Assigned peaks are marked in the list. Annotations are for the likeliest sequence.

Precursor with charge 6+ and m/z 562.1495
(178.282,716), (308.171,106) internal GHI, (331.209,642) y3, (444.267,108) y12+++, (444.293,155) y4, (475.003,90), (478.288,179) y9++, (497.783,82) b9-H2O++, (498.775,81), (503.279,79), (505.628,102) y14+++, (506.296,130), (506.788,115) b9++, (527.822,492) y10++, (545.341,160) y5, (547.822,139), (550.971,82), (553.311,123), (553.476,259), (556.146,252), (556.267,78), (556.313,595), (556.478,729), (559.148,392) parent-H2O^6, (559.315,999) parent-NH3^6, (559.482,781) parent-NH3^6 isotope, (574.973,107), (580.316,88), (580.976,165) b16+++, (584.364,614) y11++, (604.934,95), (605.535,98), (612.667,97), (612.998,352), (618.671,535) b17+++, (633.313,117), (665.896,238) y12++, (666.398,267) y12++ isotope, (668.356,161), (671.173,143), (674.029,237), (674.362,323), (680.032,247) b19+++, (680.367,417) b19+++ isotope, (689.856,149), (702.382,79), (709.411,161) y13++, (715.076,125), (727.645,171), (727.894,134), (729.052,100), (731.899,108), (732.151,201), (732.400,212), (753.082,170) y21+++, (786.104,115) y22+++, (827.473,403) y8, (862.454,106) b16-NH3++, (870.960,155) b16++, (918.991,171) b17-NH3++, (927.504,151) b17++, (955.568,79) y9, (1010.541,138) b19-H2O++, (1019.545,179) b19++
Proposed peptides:
1. QLVNHGHILVDGSRVDIPSYLVKPGQTIGVR (90%)
Theoretical neutral mass: 3366.8524 Da
Intensity explained: 57%
Backbone bonds with an ion: 13 of 30
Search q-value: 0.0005
Protein: Small ribosomal subunit protein uS4 (rpsD, P21466)
Protein's organism: Bacillus subtilis
Observed mass: 3366.853 Da
Stretches of unproven order: Q1-L9, D11-D16, P24-Q26, G29-R31

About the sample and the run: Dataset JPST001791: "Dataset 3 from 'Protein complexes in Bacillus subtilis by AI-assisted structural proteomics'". Species: Bacillus subtilis subsp. subtilis str. 168. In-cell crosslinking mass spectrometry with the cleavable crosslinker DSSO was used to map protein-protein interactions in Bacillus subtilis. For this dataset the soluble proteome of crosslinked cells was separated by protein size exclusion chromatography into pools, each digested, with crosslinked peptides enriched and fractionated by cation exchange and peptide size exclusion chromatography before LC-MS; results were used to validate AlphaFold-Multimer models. Conditions of this sample: strain: 168; material: cells, soluble proteome; treatment: in-cell crosslinking with DSSO; extract: crosslinked peptides enriched by cation exchange and size exclusion chromatography. Digestion of the proteins employed trypsin. Data acquired on Orbitrap Fusion Lumos.